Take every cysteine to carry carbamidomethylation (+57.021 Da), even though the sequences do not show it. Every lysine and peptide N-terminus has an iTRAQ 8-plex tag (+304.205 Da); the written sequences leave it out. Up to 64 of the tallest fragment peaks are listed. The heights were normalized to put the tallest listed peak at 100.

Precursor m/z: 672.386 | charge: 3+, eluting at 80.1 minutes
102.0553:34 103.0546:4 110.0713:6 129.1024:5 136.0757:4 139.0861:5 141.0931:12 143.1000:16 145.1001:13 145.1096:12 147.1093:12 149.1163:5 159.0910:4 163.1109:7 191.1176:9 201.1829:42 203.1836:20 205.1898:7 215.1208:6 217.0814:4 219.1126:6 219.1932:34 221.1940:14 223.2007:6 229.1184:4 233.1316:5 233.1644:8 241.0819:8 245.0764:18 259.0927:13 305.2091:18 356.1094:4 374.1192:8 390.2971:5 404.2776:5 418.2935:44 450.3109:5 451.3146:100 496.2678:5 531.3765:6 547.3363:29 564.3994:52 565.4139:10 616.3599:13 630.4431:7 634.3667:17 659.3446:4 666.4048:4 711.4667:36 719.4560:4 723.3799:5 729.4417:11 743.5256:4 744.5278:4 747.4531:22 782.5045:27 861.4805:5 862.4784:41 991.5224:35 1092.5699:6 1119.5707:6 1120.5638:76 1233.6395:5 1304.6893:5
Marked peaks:
m/z 451.3146: y1
m/z 564.3994: y2
m/z 711.4667: y3
m/z 782.5045: y4
m/z 418.2935: b1
m/z 547.3363: b2
m/z 634.3667: b3
m/z 747.4531: b4
m/z 862.4784: b5
m/z 991.5224: b6
m/z 1120.5638: b7
m/z 1233.6395: b8
m/z 1304.6893: b9
m/z 616.3599: b3-H2O
m/z 729.4417: b4-H2O
m/z 390.2971: a1
m/z 719.4560: a4
m/z 1092.5699: a7
m/z 191.1176: internal-AF-CO
m/z 217.0814: internal-ES
m/z 219.1126: internal-AF
m/z 229.1184: internal-LN[+0.9840]
m/z 241.0819: internal-EE-H2O
m/z 245.0764: internal-N[+0.9840]E
m/z 259.0927: internal-EE
m/z 356.1094: internal-N[+0.9840]EE-H2O
m/z 374.1192: internal-N[+0.9840]EE
m/z 102.0553: imm E
m/z 305.2091: intact tag
Proposed peptide: IESLN[+0.9840]EEIAFLK (confidence 0.99)
Mods: deamidation on N5
Formula: C78[13C]14H151N19[15N]2O28
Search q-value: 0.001
Protein match: Desmin (DES, P17661)
Residues whose order the peaks leave open: none

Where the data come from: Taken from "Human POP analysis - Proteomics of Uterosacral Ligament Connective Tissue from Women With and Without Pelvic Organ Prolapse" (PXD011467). The biological material was derived from Homo sapiens. Digest: trypsin. The data come from Q Exactive.